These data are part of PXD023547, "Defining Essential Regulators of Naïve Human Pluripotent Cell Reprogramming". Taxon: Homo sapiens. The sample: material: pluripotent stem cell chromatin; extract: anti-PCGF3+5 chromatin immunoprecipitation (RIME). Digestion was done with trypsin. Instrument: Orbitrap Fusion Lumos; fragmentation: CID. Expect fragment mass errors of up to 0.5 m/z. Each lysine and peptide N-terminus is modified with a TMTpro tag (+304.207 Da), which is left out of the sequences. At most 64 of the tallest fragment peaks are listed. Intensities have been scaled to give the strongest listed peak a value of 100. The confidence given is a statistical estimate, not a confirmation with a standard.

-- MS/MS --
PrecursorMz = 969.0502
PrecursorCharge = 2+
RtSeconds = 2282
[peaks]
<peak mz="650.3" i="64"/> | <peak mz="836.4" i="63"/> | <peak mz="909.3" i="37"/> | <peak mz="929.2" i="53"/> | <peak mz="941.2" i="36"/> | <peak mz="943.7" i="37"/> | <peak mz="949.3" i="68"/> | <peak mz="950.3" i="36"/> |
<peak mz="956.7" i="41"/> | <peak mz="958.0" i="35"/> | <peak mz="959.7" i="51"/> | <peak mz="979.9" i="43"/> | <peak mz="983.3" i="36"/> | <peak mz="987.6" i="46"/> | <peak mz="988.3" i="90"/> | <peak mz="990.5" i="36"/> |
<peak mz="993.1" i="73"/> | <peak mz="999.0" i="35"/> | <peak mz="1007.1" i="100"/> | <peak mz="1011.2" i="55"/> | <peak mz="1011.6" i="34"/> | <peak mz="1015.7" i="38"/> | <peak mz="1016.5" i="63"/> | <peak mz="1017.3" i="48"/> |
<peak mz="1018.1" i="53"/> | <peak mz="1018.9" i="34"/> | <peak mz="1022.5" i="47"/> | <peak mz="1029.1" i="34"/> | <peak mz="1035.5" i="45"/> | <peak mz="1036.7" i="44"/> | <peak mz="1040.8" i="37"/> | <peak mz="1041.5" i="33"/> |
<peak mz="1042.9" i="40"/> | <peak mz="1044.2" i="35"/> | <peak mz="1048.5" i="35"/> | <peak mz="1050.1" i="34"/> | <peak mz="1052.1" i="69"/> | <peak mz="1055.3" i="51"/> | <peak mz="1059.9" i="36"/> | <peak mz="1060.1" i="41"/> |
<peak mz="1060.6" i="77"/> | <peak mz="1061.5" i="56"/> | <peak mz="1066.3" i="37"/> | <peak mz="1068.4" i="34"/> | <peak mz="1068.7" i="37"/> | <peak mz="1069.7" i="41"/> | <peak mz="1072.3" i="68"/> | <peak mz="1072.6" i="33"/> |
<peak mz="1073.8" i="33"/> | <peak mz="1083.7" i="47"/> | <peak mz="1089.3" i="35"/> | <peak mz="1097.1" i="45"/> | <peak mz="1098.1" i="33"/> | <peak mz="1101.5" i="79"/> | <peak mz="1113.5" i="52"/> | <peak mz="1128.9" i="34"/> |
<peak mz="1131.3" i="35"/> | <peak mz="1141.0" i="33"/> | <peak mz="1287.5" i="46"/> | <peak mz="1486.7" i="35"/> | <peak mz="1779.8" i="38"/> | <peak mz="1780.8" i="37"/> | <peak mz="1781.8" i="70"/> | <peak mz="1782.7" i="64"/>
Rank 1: PSQSANVLGEAQK (tentative, 55%)
Observed mass: 1936.086 Da
Peak annotations:
y3	650.3
y5	836.4
y6	949.3
y7	1048.5
b7	988.3
b8	1101.5
b10	1287.5
b12	1486.7
precursor-H2O^2+	959.7
y6 M+1	950.3